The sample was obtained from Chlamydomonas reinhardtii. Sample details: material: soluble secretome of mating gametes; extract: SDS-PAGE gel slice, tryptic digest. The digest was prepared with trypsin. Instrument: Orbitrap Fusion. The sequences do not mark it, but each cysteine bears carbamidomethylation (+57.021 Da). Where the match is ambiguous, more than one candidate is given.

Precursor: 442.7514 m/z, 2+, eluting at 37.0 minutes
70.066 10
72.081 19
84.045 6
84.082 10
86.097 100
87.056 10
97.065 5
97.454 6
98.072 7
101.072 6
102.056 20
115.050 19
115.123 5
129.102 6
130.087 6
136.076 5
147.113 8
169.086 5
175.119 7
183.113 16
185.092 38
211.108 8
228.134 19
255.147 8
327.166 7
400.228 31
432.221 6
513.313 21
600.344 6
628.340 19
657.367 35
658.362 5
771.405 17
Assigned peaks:
| m/z | ion |
|---|---|
| 70.07 | imm(P) |
| 86.10 | imm(L/I) |
| 87.06 | imm(N) |
| 175.12 | y1 |
| 211.11 | b2-NH3 |
| 228.13 | b2 |
| 255.15 | y2-NH3 |
| 400.23 | y4 |
| 513.31 | y5 |
| 600.34 | y6 |
| 657.37 | y7 |
| 771.41 | y8 |
Peptide: LNGSLGAPR
Confidence: almost certain
Calculated monoisotopic mass: 883.4876 Da; Precursor mass error: +0.8 ppm; Intensity explained: 55%; Neutral mass: 883.488 Da